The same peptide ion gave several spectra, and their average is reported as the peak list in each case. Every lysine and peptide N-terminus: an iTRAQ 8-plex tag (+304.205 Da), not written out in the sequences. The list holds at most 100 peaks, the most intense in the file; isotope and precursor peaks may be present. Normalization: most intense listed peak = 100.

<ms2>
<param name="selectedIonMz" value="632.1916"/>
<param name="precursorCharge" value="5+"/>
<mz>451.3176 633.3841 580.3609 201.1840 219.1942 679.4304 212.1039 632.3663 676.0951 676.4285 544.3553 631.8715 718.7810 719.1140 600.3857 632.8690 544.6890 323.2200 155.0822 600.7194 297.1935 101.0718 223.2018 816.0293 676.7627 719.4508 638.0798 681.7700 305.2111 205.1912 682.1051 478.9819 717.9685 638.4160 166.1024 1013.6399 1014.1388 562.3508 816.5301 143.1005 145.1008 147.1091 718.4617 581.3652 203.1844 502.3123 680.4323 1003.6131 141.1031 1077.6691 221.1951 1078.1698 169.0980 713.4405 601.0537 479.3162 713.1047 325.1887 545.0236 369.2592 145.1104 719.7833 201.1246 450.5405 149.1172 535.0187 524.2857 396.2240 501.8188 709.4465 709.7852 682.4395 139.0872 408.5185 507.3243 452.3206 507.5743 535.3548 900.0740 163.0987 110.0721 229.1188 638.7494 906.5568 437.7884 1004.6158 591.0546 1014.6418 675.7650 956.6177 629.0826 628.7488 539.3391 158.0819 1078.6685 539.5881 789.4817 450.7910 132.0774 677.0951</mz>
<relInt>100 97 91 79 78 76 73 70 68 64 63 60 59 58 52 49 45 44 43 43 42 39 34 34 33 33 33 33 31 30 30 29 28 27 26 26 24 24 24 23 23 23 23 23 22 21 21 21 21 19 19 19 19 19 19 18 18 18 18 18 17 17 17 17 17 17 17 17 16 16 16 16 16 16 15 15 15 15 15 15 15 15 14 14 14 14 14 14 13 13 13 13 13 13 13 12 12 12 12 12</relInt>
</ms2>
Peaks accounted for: 451.3176 is y1+; 580.3609 is y2+; 679.4304 is y3+; 906.5568 is y6+; 1003.6131 is y7+; 502.3123 is y7++; 369.2592 is b1++; 437.7884 is b2++; 501.8188 is b3++; 717.9685 is b4++; 478.9819 is b4+++; 816.0293 is b6++; 544.3553 is b6+++; 900.0740 is b8++; 600.3857 is b8+++; 956.6177 is b9++; 638.0798 is b9+++; 1013.6399 is b10++; 676.0951 is b10+++; 1077.6691 is b11++; 718.7810 is b11+++; 562.3508 is y2-H2O+; 141.1031 is PA-CO internal; 155.0822 is PG internal; 169.0980 is PA internal; 201.1246 is VE-CO internal; 212.1039 is PGG internal; 229.1188 is VE internal; 325.1887 is PGGI internal; 396.2240 is PALN internal; 524.2857 is PALNQ internal; 101.0718 is Imm-Q; 110.0721 is Imm-H; 305.2111 is intact tag; 452.3206 is y1+ M+1; 479.3162 is b4+++ M+1; 544.6890 is b6+++ M+1; 545.0236 is b6+++ M+2; 581.3652 is y2+ M+1; 600.7194 is b8+++ M+1; 601.0537 is b8+++ M+2; 638.4160 is b9+++ M+1; 638.7494 is b9+++ M+2; 676.4285 is b10+++ M+1; 676.7627 is b10+++ M+2; 677.0951 is b10+++ M+3; 680.4323 is y3+ M+1; 718.4617 is b4++ M+1; 719.1140 is b11+++ M+1; 719.4508 is b11+++ M+2; 719.7833 is b11+++ M+3; 816.5301 is b6++ M+1; 1004.6158 is y7+ M+1; 1014.1388 is b10++ M+1; 1014.6418 is b10++ M+2; 1078.1698 is b11++ M+1; 1078.6685 is b11++ M+2
Match: KHQKPVPALNQPGGIVEK (secure)
Modified residues: only the fixed ones
Share of listed intensity explained: 60%
Backbone bonds with an ion: 13 of 17
Species: Escherichia coli
Order not shown by the fragments: P5-V6, P7-A8, G13-I15

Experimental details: The specimen is from Escherichia coli. Peptide fragmentation: HCD.